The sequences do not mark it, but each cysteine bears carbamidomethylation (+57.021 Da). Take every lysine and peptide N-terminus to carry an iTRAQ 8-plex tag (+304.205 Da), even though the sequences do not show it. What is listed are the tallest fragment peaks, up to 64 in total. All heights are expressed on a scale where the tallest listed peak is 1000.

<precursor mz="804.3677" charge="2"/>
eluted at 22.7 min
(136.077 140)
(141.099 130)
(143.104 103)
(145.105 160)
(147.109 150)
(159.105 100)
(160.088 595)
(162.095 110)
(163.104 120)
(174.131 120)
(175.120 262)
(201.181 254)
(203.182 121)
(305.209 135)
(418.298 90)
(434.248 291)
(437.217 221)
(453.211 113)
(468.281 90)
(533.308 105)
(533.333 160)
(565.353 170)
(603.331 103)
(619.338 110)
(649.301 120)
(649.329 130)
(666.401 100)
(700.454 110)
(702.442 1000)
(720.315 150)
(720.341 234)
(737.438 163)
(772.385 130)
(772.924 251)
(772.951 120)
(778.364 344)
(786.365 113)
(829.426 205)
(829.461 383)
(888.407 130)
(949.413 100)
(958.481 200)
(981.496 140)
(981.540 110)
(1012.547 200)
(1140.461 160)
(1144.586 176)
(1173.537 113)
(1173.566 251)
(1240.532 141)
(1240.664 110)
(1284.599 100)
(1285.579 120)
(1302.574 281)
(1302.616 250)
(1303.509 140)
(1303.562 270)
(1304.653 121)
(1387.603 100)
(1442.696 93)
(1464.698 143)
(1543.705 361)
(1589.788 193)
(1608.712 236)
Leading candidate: YTM[Oxidation]GDAPDFDR
Match confidence: 0.90
Close rivals: nothing close
PTMs: oxidation on M3
Chemical formula: C62[13C]7H102N17[15N]O24S
Precursor error: -2.0 ppm
Matched intensity: 12%
Cleavages seen: 5 of 10
Measured neutral mass: 1606.721 Da
Annotated peaks: 175.120: y1, 720.341: y6, 437.217: y3, 1140.461: y10, 136.077: imm. Y, 888.407: b5, 649.301: y5, 468.281: b1

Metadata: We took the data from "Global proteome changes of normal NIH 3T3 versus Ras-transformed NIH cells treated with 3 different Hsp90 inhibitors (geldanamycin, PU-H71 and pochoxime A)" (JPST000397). The specimen is from Mus musculus. Conditions of this sample: material: cultured fibroblast cells; time: 24 h treatment; medium: DMEM with 10% fetal bovine serum; mixed in run: normal NIH-3T3 and Ras-transformed NIH-3T3 cells treated with vehicle (DMSO), geldanamycin, PU-H71 or pochoxime A. Protease for the digest: trypsin. Spectrometer: TripleTOF 5600.